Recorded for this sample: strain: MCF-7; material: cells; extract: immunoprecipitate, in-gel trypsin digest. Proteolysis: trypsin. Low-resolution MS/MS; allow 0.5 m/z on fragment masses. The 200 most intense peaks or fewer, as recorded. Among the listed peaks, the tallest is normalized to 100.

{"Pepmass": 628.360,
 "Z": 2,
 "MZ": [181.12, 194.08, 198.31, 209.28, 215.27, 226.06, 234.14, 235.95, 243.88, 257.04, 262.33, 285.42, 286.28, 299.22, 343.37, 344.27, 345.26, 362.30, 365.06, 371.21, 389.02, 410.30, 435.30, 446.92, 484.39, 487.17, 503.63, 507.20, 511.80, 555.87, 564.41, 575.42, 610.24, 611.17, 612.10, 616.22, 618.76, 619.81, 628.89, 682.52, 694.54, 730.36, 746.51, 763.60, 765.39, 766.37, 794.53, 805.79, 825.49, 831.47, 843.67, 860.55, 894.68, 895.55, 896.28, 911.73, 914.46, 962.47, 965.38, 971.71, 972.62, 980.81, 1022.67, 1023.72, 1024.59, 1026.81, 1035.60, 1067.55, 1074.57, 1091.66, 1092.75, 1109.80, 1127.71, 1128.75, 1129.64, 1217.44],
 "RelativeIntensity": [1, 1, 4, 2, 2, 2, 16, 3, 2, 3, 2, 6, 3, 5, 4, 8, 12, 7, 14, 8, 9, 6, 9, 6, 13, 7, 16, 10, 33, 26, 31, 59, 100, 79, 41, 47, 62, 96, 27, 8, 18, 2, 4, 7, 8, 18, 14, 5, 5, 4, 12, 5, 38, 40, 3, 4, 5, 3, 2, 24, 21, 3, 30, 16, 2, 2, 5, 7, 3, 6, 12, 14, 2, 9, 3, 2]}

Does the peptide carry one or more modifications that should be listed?
The answer is no.

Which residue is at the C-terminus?
Residue: lysine (K).

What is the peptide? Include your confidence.
* KRPQIAAEQSK: 0.99

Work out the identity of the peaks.
234.14 = y(2) | 285.42 = b(2) | 344.27 = y(3)-H2O | 345.26 = y(3)-NH3 | 362.30 = y(3) | 365.06 = y(7)-H2O²⁺ or b(3)-NH3 | 564.41 = y(10)²⁺ | 619.81 = parent-H2O²⁺ | 694.54 = b(6) | 746.51 = y(7) | 765.39 = b(7) | 894.68 = b(8) | 971.71 = y(9) | 1022.67 = b(9) | 1023.72 = b(9) 13C | 1091.66 = b(10)-H2O | 1092.75 = b(10)-NH3 | 1109.80 = b(10) | 1127.71 = y(10)

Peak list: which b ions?
b2, b6, b7, b8, b9 and b10.

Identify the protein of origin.
Synaptotagmin-like protein 2 (SYTL2, Q9HCH5), residues 79 to 89.

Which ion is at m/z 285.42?
Peak m/z 285.42 -> b(2): the first 2 residues (KR), charge 1+.

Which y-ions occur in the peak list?
y2, y3, y7, y9 and y10.